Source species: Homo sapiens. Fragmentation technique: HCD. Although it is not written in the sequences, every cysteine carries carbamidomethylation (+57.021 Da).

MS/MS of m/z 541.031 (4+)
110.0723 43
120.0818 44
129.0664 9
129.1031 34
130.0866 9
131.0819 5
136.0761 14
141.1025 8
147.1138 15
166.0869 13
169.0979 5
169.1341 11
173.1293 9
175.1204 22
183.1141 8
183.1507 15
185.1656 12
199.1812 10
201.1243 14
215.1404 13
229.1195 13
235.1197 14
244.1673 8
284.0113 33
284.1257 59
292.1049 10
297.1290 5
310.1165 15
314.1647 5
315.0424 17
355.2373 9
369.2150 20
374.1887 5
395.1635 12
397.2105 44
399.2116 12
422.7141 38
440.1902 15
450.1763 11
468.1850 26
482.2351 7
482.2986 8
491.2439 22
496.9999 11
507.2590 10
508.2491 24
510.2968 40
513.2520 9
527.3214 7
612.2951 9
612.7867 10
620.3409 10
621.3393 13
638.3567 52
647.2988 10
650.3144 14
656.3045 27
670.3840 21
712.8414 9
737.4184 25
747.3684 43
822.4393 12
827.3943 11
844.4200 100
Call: PADLLQVLSAGDHPPHNHSR
Confidence in the match: 0.99
Molecular formula: C93H145N31O29; Monoisotopic mass: 2160.0824 Da; Species: Homo sapiens
Fragment assignments:
m/z 110.0723: immonium H
m/z 129.0664: internal-AG
m/z 141.1025: a2+
m/z 169.0979: b2+
m/z 173.1293: internal-LS-CO
m/z 175.1204: y1+
m/z 183.1141: internal-LS-H2O
m/z 201.1243: internal-LS
m/z 229.1195: internal-DL
m/z 235.1197: internal-HP
m/z 284.1257: b3+
m/z 310.1165: internal-GDH
m/z 355.2373: internal-LLQ
m/z 369.2150: a4+
m/z 374.1887: y6++
m/z 397.2105: b4+
m/z 399.2116: y3+
m/z 422.7141: y7++
m/z 482.2351: y8-H2O++
m/z 482.2986: a5+
m/z 491.2439: y8++
m/z 510.2968: b5+
m/z 513.2520: y4+
m/z 612.7867: y11++
m/z 620.3409: b6-H2O+
m/z 638.3567: b6+
m/z 647.2988: y12-H2O++
m/z 650.3144: y5+
m/z 656.3045: y12++
m/z 712.8414: y13++
m/z 737.4184: b7+
m/z 747.3684: y6+
m/z 827.3943: y7-NH3+
m/z 844.4200: y7+